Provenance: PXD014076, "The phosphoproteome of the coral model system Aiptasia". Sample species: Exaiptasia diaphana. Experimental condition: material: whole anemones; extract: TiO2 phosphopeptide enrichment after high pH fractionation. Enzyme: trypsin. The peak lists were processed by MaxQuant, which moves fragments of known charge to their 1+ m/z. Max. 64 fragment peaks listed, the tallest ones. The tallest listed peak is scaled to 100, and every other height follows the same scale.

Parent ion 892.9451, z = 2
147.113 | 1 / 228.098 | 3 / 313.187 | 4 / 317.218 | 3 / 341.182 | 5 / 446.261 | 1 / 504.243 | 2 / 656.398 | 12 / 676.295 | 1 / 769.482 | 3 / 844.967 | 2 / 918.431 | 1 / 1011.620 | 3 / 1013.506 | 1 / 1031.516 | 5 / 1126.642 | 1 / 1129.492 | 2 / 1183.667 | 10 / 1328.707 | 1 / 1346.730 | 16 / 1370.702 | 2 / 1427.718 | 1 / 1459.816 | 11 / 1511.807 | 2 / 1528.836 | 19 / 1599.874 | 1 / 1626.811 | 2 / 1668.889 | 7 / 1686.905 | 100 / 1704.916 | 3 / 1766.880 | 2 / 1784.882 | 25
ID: SAS[+79.9663]IYGDNKLPLEGLK, 0.90; or S[+79.9663]ASIYGDNKLPLEGLK, 0.10
These differ only in where the modification sits.
Modified residues: phosphorylation on S3; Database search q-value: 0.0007; Order not shown by the fragments: S1-A2, N8-K9, P11-L12, G14-L15
Peak labels (top candidate):
y1: 147.113
b3-98: 228.098
y3: 317.218
b4-98: 341.182
y4: 446.261
b5-98: 504.243
y6: 656.398
b7-98: 676.295
y7: 769.482
b9-98: 918.431
y9: 1011.620
b10-98: 1031.516
y10: 1126.642
b10: 1129.492
y11: 1183.667
y12: 1346.730
b13-98: 1370.702
b14-98: 1427.718
y13: 1459.816
y14-98: 1528.836
y15-98: 1599.874
y14: 1626.811
parent: 1784.882